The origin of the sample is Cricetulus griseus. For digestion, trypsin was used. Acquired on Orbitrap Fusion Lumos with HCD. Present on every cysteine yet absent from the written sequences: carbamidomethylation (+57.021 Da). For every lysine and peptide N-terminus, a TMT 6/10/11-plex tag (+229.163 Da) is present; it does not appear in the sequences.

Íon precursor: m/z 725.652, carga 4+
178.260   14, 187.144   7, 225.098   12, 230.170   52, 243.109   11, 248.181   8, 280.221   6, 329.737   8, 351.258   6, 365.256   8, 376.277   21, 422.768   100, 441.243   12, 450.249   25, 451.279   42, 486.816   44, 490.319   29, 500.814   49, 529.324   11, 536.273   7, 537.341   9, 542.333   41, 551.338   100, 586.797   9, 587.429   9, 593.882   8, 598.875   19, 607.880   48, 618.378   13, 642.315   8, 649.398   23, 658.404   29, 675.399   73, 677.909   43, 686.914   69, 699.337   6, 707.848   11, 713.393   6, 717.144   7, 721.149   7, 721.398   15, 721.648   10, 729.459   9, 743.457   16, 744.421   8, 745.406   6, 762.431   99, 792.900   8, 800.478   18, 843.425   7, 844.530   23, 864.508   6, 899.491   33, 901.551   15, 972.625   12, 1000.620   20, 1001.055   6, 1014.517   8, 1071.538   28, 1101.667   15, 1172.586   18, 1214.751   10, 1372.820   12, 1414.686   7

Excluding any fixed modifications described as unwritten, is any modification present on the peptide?
No modifications to list.

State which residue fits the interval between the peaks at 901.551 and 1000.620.
Delta = 99.069; match: valine (V) (residue mass 99.068).

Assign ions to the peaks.
376.277 y1 +K; 490.319 y2 +N; 618.378 y3 +Q; 675.399 y4 +G; 762.431 y5 +S; 899.491 y6 +H; 450.249 y6²⁺; 1014.517 y7 +D; 1071.538 y8 +G; 536.273 y8²⁺; 1172.586 y9 +T; 586.797 y9²⁺; 1414.686 y11 +NQ; 707.848 y11²⁺; 792.900 y13²⁺ +GI; 843.425 y14²⁺ +T; 587.429 b1 +K; 329.737 b2²⁺ +A; 365.256 b3²⁺ +A; 844.530 b4 +D; 422.768 b4²⁺; 901.551 b5 +G; 451.279 b5²⁺; 1000.620 b6 +V; 500.814 b6²⁺; 1101.667 b7 +T; 551.338 b7²⁺; 1214.751 b8 +L; 607.880 b8²⁺; 658.404 b9²⁺ +T; 1372.820 b10 +G; 686.914 b10²⁺; 743.457 b11²⁺ +I; 800.478 b12²⁺ +N; 864.508 b13²⁺ +Q; 1001.055 b16²⁺ +TGD; 713.393 b17³⁺ +H; 744.421 y5-H2O; 745.406 y5-NH3; 441.243 y6-H2O²⁺; 642.315 y10-NH3²⁺; 699.337 y11-NH3²⁺; 542.333 b7-H2O²⁺; 598.875 b8-H2O²⁺; 649.398 b9-H2O²⁺; 677.909 b10-H2O²⁺; 972.625 a6; 721.149 prec-H2O⁴⁺; 721.398 prec-NH3⁴⁺; 225.098 int(HS); 243.109 int(NQ); 230.170 cleaved tag; 721.648 prec-NH3⁴⁺ M+1

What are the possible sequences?
* KAADGVTLTGINQTGDHSGQNK | firm